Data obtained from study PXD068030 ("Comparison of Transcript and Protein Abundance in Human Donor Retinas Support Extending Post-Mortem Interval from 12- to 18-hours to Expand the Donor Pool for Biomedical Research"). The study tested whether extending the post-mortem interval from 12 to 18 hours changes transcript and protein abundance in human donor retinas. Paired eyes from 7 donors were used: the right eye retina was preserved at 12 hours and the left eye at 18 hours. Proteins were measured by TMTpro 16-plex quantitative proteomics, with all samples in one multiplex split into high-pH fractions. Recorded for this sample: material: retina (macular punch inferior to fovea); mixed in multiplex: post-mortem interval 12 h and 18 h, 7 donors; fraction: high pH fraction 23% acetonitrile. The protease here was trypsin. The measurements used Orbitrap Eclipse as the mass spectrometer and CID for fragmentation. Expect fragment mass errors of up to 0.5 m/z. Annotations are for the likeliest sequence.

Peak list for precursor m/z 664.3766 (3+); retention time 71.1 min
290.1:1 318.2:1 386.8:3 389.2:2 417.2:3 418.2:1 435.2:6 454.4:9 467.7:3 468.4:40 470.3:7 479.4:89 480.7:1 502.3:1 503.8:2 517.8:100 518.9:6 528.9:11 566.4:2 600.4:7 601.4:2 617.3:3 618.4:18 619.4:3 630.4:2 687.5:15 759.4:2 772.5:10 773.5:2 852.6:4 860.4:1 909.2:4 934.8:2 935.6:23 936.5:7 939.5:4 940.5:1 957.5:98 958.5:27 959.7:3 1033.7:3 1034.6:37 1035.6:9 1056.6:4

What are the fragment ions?
502.3 [y4], 630.4 [y5], 759.4 [y6], 860.4 [y7], 957.5 [y8], 479.4 [y8++], 1056.6 [y9], 528.9 [y9++], 618.4 [b3], 772.5 [b5], 386.8 [b5++], 935.6 [b6], 468.4 [b6++], 1034.6 [b7], 517.8 [b7++], 617.3 [b9++], 852.6 [b13++], 909.2 [b14++], 939.5 [y8-H2O], 470.3 [y8-H2O++], 600.4 [b3-H2O], 687.5 [y12++ or a4], 601.4 [b3-H2O isotope], 619.4 [b3 isotope], 773.5 [b5 isotope], 936.5 [b6 isotope], 940.5 [y8-H2O isotope], 958.5 [y8 isotope], 1035.6 [b7 isotope]

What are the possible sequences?
* [+304.2071]-LVTPGYVPTEQDVLR	secure, 99%

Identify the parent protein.
Guanine nucleotide-binding protein G(t) subunit alpha-1 (GNAT1, P11488), residues 158 to 172.

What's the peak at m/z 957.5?
m/z 957.5 corresponds to y8, i.e. the last 8 residues (PTEQDVLR), charge 1+.

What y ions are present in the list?
y4, y5, y6, y7, y8 and y9.

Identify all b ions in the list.
b3, b5, b6, b7, b9, b13 and b14.